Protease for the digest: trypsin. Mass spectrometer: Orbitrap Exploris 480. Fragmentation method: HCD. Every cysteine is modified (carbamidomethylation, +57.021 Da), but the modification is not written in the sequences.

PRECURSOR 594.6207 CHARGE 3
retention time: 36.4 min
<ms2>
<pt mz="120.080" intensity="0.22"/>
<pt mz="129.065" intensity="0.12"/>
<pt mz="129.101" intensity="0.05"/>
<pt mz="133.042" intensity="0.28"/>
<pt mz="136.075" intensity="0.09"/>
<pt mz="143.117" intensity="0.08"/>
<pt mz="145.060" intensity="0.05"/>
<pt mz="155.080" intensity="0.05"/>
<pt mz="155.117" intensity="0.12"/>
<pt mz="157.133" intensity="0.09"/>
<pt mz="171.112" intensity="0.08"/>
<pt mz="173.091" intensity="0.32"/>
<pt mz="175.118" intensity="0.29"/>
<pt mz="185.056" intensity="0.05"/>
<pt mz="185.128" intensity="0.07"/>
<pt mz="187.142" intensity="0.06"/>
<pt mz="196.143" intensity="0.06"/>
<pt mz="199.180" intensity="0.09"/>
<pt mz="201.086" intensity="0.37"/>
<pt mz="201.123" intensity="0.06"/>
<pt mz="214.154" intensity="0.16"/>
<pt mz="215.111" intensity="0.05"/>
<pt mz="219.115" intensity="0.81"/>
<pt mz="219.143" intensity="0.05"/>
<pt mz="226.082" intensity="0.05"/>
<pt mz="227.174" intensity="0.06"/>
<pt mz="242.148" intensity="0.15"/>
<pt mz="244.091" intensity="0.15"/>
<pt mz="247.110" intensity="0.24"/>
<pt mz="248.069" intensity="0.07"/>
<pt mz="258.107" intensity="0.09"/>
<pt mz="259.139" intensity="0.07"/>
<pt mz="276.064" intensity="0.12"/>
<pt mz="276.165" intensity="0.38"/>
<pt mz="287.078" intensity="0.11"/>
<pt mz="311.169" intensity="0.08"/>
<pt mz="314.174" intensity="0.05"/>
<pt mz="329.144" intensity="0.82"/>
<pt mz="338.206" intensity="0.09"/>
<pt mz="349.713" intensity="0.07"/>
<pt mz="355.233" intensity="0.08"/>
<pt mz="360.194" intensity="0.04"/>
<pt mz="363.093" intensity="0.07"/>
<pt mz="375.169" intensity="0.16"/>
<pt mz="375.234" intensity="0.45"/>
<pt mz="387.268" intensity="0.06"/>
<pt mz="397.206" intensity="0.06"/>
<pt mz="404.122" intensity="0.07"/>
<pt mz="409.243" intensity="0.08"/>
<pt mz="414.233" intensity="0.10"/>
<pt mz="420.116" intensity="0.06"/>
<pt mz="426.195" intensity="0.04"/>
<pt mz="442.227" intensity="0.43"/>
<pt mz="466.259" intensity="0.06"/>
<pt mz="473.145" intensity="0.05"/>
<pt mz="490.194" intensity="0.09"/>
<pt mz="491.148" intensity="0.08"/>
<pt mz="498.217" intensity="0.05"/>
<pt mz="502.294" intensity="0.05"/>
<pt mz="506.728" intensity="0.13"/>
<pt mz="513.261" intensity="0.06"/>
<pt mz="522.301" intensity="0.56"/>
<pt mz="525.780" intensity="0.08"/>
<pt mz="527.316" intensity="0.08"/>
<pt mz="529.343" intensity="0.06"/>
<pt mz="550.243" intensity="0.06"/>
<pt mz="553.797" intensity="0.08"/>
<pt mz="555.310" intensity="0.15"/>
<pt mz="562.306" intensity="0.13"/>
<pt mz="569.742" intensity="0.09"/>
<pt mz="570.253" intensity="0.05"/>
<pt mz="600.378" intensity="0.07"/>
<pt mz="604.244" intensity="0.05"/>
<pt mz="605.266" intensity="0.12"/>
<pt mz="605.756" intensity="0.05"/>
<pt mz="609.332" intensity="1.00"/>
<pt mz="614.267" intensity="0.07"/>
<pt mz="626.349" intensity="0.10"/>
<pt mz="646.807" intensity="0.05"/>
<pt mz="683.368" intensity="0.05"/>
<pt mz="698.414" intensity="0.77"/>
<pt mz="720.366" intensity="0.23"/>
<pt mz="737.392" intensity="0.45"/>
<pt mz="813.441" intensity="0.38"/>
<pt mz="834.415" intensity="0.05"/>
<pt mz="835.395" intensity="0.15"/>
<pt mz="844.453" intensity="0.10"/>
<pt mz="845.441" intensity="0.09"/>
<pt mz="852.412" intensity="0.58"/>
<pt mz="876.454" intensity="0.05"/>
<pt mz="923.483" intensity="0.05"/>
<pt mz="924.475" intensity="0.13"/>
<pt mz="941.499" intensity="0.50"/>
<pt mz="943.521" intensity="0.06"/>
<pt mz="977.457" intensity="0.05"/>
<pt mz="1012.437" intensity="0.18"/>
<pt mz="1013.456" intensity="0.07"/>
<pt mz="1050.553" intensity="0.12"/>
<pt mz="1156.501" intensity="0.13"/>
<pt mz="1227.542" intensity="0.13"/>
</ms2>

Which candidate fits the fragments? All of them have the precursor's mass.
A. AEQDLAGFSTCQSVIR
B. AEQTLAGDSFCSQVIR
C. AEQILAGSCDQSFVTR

The answer is AEQILAGSCDQSFVTR, option C.

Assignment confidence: 0.99
Fragment ions:
imm(F): 120.080
int(AG): 129.065
imm(C(cam)): 133.042
int(GS): 145.060
int(LA-28): 157.133
a2: 173.091
y1: 175.118
int(LA): 185.128
int(IL-28): 199.180
b2: 201.086
int(VT): 201.123
int(QI-28): 214.154
int(IL): 227.174
int(QI): 242.148
int(DQ): 244.091
int(SC): 248.069
int(EQ): 258.107
y2-17: 259.139
int(CD): 276.064
y2: 276.165
b3: 329.144
int(QIL): 355.233
y6-18^2: 360.194
int(SCD): 363.093
y3: 375.234
int(CDQ): 404.122
a4: 414.233
int(GSCD): 420.116
b4: 442.227
y8-17^2: 498.217
y8^2: 506.728
y4: 522.301
a5: 527.316
y9^2: 550.243
b5: 555.310
y10-18^2: 569.742
y11-18^2: 605.266
y11-17^2: 605.756
y5: 609.332
y11^2: 614.267
b6: 626.349
b7: 683.368
y6-17: 720.366
y6: 737.392
y7-17: 835.395
y7: 852.412
y8: 1012.437
y10: 1156.501
y11: 1227.542